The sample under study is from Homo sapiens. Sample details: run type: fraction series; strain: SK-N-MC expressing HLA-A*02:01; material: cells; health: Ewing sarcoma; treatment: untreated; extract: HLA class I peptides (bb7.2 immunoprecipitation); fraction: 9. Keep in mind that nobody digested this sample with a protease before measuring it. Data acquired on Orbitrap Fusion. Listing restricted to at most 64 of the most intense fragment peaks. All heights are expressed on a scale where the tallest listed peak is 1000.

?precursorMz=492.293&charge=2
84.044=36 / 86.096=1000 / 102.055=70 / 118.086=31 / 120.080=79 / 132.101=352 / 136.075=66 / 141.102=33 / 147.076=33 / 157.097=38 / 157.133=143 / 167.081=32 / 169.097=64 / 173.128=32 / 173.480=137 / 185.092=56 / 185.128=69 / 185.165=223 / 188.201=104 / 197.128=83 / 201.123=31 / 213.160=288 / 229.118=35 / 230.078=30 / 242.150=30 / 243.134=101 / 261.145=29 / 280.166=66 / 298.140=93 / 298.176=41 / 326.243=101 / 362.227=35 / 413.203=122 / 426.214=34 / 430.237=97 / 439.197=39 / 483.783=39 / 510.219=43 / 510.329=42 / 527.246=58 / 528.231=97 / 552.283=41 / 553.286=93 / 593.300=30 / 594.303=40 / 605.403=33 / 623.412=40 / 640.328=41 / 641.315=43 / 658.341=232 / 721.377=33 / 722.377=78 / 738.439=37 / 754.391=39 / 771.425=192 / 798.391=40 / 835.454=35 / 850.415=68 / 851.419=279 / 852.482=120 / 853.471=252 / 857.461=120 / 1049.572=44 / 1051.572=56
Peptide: VILPSIDNI
Conf.: secure
Modified residues: none | Formula: C45H78N10O14 | Monoisotopic mass: 982.5699 Da | Species: Homo sapiens | Measured neutral mass: 982.571 Da | Stretches of unproven order: V1-I2, P4-S5
Assigned peaks: 86.096 = imm(L/I) | 132.101 = y1 | 157.097 = internal-PS-CO | 167.081 = internal-PS-H2O | 173.128 = internal-SI-CO | 185.092 = internal-PS | 185.165 = a2 | 201.123 = internal-SI | 213.160 = b2 | 229.118 = y2-NH3 | 230.078 = internal-DN | 280.166 = internal-LPS-H2O | 298.176 = internal-LPS | 326.243 = b3 | 413.203 = internal-PSID | 483.783 = parent-NH3 2+ | 510.329 = b5 | 527.246 = internal-PSIDN | 605.403 = b6-H2O | 623.412 = b6 | 640.328 = y6-H2O | 641.315 = y6-NH3 | 658.341 = y6 | 738.439 = b7 | 754.391 = y7-NH3 | 771.425 = y7 | 835.454 = b8-NH3 | 852.482 = b8